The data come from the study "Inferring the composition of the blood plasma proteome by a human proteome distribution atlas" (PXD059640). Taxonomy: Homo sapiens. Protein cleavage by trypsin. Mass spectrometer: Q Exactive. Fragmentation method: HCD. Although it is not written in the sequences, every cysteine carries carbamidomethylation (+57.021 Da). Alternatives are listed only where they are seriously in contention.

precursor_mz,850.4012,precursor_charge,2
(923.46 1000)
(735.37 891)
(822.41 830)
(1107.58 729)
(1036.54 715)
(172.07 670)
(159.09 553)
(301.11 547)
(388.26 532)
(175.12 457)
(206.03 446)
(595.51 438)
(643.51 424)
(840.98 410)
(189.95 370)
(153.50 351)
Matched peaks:
175.12 → y1 +R
735.37 → y6
822.41 → y7 +S
923.46 → y8 +T
1036.54 → y9 +L
1107.58 → y10 +A
172.07 → b2 +GN
301.11 → b3 +E
Call: GNEYEALTSPQTSFR (0.99)
Modifications: none
Chemical formula: C73H110N20O27
Calculated mass: 1698.7849 Da
Precursor error: +1.7 ppm
Intensity explained: 62%
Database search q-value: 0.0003
Organism: Homo sapiens
Neutral mass: 1698.788 Da
Order not fixed by the main ion series: G1-N2, Y4-E5, P10-F14